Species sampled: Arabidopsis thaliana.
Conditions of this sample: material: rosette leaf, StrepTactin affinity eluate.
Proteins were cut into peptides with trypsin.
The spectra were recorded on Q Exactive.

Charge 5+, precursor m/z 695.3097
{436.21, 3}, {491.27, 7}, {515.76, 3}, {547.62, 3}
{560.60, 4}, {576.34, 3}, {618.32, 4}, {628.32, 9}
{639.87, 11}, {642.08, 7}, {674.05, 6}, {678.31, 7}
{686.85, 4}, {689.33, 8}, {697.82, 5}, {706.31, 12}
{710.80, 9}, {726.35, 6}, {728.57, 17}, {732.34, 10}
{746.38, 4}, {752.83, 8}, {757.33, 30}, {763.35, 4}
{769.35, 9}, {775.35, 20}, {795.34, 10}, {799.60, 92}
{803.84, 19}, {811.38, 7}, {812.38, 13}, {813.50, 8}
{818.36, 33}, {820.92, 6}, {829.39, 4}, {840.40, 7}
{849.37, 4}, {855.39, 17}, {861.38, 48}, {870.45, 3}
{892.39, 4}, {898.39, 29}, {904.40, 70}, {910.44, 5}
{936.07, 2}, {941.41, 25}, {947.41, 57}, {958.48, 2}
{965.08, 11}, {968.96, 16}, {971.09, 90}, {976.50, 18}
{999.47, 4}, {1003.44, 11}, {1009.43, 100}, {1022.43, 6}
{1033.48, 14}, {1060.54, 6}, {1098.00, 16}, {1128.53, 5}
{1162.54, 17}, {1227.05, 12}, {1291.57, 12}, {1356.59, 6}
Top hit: FLWDAEEEEEEEKEERHEEELEHQTSR (99%)
Modifications: none; Chemical formula: C146H214N40O59; Theoretical neutral mass: 3471.4975 Da; Error: +4.2 ppm; Intensity explained: 55%; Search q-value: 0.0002; Measured neutral mass: 3471.512 Da; Order taken from the database: F1-W3, K13-E14, E15-R16, H17-E18, L21-E22, Q24-R27
Marked peaks: 491.27 (y4), 560.60 (y13 3+), 628.32 (y5), 689.33 (y16 3+), 697.82 (y11 2+), 732.34 (y17 3+), 775.35 (y18 3+), 818.36 (y19 3+), 840.40 (y13 2+), 861.38 (y20 3+), 870.45 (y7), 904.40 (y21 3+), 947.41 (y22 3+), 968.96 (y15 2+), 971.09 (y23 3+), 999.47 (y8), 1009.43 (y24 3+), 1033.48 (y16 2+), 1098.00 (y17 2+), 1128.53 (y9), 1162.54 (y18 2+), 1227.05 (y19 2+), 1291.57 (y20 2+)